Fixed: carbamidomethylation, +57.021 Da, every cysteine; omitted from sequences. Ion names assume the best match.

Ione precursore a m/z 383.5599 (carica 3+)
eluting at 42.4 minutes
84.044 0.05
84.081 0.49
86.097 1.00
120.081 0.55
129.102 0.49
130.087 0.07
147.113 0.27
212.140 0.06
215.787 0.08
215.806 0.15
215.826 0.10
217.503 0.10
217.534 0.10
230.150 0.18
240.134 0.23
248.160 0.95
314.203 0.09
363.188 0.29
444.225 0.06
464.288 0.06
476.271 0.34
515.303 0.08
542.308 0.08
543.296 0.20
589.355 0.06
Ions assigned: {"y1 +K": 147.113, "y2 +T": 248.160, "y3 +D": 363.188, "y4 +L": 476.271, "y5 +L": 589.355, "y1-H2O": 129.102, "y1-NH3": 130.087, "y2-H2O": 230.150, "b2-NH3": 240.134, "b2-H2O^2": 120.081, "b5-H2O": 542.308, "b5-NH3": 543.296, "imm Q-NH3": 84.044, "imm K-NH3": 84.081, "imm L/I": 86.097}
First choice: QKVGFLLDTK 0.99
Mods: none | Explained intensity: 85% | Protein match: Pyruvate kinase (pyk, A0AAX1K3G1) | Position in protein: 81-90 | Protein's organism: Streptococcus mutans | Neutral mass: 1147.658 Da | Order taken from the database: Q1-F5

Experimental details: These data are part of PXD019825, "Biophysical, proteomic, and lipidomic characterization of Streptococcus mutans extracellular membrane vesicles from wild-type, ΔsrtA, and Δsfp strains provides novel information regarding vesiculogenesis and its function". Taxon: Streptococcus mutans serotype C. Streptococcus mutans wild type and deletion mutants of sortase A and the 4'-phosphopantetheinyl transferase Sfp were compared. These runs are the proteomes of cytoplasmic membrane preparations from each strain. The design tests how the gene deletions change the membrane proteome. Proteins were subjected to digestion with trypsin. Tandem mass spectra were obtained on Q Exactive HF.